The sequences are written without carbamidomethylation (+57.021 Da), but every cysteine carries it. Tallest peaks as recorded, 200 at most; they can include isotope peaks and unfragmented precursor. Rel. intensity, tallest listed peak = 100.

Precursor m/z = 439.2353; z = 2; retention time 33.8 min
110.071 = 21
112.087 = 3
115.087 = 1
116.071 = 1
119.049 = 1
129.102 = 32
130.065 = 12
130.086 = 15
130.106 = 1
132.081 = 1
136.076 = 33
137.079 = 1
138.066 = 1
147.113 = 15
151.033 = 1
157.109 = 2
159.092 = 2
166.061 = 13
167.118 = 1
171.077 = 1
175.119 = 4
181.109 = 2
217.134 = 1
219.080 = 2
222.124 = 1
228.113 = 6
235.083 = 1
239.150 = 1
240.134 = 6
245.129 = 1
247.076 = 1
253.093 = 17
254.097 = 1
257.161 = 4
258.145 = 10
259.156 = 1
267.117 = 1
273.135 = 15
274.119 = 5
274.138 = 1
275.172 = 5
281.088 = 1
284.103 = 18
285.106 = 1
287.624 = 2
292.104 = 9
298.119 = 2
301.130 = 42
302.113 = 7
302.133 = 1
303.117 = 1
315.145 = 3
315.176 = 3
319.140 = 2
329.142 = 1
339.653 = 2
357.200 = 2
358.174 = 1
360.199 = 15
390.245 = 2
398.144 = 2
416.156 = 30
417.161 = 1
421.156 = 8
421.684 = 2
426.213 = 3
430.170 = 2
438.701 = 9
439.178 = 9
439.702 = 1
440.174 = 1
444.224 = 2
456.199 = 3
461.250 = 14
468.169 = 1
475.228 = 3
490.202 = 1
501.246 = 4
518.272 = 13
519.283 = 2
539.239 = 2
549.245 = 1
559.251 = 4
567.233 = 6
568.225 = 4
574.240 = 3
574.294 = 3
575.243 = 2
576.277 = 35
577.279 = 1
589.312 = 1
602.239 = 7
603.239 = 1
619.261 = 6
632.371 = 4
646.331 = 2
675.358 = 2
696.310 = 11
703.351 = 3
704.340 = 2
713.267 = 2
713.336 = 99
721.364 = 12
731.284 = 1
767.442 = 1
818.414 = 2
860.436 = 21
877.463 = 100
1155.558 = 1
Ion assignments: y_1 (175.119) | y_4 (360.199) | y_5 (475.228) | y_6 (574.294) | y_7 (721.364) | b_4 (518.272) | b_5 (589.312) | b_6 (646.331) | b_7 (703.351) | y_1-H2O (157.109) | y_7-NH3 (704.340) | b_4-NH3 (501.246) | a_7 (675.358) | p (877.463) | imm(R-NH3) (112.087)
Interpretation: RFVDAGGR [90%]
Modified residues: none
Formula: C37H60N14O11
Theoretical neutral mass: 876.4566 Da
Precursor error: -0.6 ppm
Intensity explained: 21%
Bond coverage: 7 of 7
Neutral mass: 876.456 Da
Termini: one end was not made by the enzyme

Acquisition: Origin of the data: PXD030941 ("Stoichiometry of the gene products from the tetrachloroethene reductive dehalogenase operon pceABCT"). Proteolytic enzyme: trypsin. MS instrument: Orbitrap Exploris 480.